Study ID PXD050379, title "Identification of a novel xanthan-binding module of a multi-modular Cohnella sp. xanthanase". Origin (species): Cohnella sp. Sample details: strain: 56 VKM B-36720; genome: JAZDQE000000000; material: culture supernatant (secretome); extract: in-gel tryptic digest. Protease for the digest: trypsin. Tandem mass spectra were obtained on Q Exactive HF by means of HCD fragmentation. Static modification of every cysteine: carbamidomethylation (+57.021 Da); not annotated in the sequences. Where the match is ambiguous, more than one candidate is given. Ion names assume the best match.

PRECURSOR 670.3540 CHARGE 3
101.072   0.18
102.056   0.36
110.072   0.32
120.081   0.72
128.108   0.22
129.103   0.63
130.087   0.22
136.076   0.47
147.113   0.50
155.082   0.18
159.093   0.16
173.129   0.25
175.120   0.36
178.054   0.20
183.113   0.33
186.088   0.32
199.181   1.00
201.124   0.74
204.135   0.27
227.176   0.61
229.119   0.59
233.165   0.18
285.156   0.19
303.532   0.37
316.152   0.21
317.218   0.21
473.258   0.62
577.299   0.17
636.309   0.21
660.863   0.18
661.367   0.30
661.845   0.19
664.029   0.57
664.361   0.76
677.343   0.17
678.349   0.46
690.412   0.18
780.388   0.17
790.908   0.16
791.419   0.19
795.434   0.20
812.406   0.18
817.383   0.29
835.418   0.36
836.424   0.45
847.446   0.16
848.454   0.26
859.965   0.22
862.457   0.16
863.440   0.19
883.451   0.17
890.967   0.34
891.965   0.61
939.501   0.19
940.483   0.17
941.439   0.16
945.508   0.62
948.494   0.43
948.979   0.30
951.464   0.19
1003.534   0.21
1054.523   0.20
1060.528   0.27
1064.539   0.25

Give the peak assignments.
{"E immonium": 102.056, "H immonium": 110.072, "y1-H2O": 129.103, "y1-NH3": 130.087, "y1": 147.113, "a2": 201.124, "y2": 204.135, "b2": 229.119, "b3": 316.152, "y3": 317.218, "y9++": 473.258, "y5": 577.299, "y13++": 677.343, "y6": 678.349, "y15++": 790.908, "y16++": 847.446, "y8": 848.454, "y17++": 890.967, "y9": 945.508, "y18++": 948.494, "y10": 1060.528, "b10": 1064.539}

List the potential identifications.
LDSLLNHGVDPGLTMELGK
Estimated confidence: 0.99

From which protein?
Xanthine phosphoribosyltransferase (xpt, A0ABT6TDQ7, Cohnella hashimotonis), residues 22 to 40.

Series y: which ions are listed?
y1, y2, y3, y5, y6, y8, y9, y10, y13, y15, y16, y17 and y18.

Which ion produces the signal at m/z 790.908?
m/z 790.908 is assigned as y15++, that is, the last 15 residues (LNHGVDPGLTMELGK), charge 2+.

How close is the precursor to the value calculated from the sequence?
Using the theoretical m/z of 670.3506, one obtains an error of +5.1 ppm.